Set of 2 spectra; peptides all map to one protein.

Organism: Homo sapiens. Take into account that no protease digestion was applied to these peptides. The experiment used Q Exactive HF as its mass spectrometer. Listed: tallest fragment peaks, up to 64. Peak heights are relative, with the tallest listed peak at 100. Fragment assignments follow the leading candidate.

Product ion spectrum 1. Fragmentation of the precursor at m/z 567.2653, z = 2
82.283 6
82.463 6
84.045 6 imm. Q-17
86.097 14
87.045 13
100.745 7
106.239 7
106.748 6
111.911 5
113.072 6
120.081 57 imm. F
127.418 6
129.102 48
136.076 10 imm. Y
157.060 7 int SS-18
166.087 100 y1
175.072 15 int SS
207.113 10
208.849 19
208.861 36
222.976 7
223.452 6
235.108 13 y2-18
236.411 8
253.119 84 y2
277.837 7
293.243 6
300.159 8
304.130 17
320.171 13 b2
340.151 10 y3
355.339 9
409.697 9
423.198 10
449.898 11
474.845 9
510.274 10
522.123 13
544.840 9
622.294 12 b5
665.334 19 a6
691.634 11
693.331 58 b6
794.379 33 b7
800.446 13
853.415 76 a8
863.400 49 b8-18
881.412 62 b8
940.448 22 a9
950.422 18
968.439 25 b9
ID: YRQSSATSSF
ID confidence: 99%

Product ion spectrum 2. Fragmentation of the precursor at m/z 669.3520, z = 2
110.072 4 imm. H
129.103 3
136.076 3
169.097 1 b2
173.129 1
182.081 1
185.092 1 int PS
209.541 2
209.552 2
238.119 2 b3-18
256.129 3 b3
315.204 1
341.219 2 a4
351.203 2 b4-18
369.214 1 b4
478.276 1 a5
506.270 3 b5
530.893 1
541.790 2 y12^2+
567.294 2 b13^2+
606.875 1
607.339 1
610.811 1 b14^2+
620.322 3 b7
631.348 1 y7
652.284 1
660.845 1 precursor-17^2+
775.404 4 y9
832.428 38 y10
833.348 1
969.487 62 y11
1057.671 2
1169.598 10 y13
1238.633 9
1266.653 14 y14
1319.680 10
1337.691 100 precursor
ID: APSIHGGSGGRGVSV
ID confidence: 99%

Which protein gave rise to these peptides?
Keratin, type I cytoskeletal 19 (KRT19, P08727).

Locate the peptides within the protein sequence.
YRQSSATSSF (6-15), APSIHGGSGGRGVSV (33-47).

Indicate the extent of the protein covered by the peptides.
Covered: 25 of 400 residues = 6%.